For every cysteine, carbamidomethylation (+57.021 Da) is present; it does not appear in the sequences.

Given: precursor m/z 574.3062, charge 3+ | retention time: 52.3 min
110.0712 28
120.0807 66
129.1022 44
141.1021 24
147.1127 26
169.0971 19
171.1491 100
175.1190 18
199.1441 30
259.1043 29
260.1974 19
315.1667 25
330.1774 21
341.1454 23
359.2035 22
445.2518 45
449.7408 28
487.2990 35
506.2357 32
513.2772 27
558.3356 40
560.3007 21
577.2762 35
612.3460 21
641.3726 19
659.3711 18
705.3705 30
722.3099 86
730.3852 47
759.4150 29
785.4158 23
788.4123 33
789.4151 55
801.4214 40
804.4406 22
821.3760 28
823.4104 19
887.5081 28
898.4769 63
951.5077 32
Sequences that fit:
- VVEGTNGLFVAM[Oxidation]PSRK (confidence 0.90)
Modified residues: oxidation on M12
Molecular formula: C75H125N21O23S
Monoisotopic mass: 1719.8978 Da
Precursor mass error: -0.6 ppm
Protein match: Putative septation protein SpoVG (spoVG, A0A857DDQ2)
Species: Dehalobacter restrictus
Observed mass: 1719.897 Da
Order not fixed by the main ion series: E3-L8, A11-M12, P13-R15
Labelled peaks: 120.0807 immonium F; 129.1022 y1-H2O; 147.1127 y1; 171.1491 a2; 199.1441 b2; 487.2990 y4; 641.3726 y6-CH4SO; 705.3705 y6; 804.4406 y7; 887.5081 y8-CH4SO; 951.5077 y8

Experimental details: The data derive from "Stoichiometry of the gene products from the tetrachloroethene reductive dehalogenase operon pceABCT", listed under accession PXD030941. The sample was sourced from Dehalobacter restrictus. Proteins were cut into peptides with trypsin. The peptide ions were fragmented by HCD; the mass spectrometer was Orbitrap Exploris 480.